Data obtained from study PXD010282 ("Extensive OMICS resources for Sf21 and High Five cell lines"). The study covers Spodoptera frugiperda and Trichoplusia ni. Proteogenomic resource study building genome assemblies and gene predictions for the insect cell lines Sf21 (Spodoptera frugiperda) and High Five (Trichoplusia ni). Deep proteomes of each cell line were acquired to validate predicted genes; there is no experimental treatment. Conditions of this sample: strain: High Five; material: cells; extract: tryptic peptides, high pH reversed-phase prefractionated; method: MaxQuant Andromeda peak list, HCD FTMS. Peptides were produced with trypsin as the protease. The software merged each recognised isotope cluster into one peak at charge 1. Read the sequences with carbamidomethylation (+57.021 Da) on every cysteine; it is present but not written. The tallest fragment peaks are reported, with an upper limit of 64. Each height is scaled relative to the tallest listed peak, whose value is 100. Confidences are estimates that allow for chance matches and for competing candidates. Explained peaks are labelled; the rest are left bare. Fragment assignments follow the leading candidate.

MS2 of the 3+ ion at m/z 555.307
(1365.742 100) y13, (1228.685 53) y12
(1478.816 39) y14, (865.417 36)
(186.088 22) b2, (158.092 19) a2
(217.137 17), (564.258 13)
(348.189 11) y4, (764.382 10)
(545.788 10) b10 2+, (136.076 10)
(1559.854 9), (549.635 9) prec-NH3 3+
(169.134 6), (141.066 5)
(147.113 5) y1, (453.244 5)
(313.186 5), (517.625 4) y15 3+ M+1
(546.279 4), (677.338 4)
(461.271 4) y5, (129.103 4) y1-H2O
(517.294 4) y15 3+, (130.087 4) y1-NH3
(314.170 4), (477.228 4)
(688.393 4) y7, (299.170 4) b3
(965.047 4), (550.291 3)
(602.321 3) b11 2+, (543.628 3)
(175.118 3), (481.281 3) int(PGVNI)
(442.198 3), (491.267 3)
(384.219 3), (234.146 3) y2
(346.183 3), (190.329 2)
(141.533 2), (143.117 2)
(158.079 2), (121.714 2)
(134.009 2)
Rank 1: NALHMRPGVNIIGGSK
Confidence: high
Chemical formula: C71H122N24O20S
Calculated mass: 1662.8988 Da
Bond coverage: 10 of 15
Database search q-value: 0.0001
Precursor neutral mass: 1662.899 Da
Stretches of unproven order: M5-V9